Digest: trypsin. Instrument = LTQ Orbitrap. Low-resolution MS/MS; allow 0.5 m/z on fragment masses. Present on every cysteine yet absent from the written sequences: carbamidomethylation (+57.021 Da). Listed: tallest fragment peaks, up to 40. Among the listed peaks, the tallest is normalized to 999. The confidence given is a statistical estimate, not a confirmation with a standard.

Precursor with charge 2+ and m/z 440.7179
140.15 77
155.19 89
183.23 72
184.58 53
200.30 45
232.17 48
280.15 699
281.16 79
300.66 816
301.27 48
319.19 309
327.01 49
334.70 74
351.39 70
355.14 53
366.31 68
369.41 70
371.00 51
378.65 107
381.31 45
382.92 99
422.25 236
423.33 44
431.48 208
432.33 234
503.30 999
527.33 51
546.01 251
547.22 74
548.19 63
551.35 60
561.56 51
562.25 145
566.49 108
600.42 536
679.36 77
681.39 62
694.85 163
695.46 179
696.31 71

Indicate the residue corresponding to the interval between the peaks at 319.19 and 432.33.
The step is 113.14; leucine or isoleucine (L/I) has residue mass 113.08 and matches it.

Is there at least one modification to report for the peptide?
Yep: phosphorylation on S1.

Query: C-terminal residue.
Arginine, i.e. R.

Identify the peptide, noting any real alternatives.
S[Phospho]LPALSGR (confident, 99%)

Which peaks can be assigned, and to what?
y(5): 503.30
y(6)++: 300.66
b(3)-H3PO4: 280.15
y(6): 600.42
y(3): 319.19
y(4): 432.33
y(7)-H2O: 695.46
b(5): 562.25
b(2): 281.16
a(1): 140.15
b(2)-H3PO4: 183.23
y(7)-H2O isotope: 696.31
b(4)-H3PO4: 351.39
b(6)-H3PO4: 551.35
y(2): 232.17

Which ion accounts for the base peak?
The signal at m/z 503.30 corresponds to y(5), namely the last 5 residues (ALSGR), charge 1+.